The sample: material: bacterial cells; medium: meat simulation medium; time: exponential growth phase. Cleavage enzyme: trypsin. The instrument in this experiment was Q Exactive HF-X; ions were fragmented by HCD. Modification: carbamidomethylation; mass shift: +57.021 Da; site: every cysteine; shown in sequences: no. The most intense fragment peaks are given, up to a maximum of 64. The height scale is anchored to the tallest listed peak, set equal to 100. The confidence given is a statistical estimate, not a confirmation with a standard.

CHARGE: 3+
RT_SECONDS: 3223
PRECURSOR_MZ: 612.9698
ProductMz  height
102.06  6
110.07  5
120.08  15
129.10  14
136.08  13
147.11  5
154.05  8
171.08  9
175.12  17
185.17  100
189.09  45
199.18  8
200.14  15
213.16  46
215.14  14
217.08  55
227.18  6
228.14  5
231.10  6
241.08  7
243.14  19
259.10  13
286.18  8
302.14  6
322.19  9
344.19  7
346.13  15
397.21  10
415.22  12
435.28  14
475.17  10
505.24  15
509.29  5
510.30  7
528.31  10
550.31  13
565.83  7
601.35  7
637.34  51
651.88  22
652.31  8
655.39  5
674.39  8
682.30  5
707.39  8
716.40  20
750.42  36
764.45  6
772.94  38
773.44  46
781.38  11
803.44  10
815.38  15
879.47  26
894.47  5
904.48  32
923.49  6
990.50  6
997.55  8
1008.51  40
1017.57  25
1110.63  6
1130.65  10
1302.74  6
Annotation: {"Imm-E": 102.06, "Imm-H": 110.07, "Imm-F": 120.08, "Imm-Y": 136.08, "y1": 175.12, "a2": 200.14, "b2": 228.14, "y4": 505.24, "y5": 652.31, "b6": 682.30, "b7": 781.38, "y6": 815.38, "b8": 894.47}
Putative peptide: NLMDHAVIQYFSENR (confidence 90%)
Mods: none
Chemical formula: C80H121N23O25S
Matched intensity: 13%
Backbone bonds with an ion: 8 of 14
Protein: Magnesium-transporting ATPase, P-type 1 (mgtA, A0AAW9K3E9)
Organism: Carnobacterium maltaromaticum
Precursor neutral mass: 1835.888 Da
Order not fixed by the main ion series: N1-L2, M3-A6, S12-N14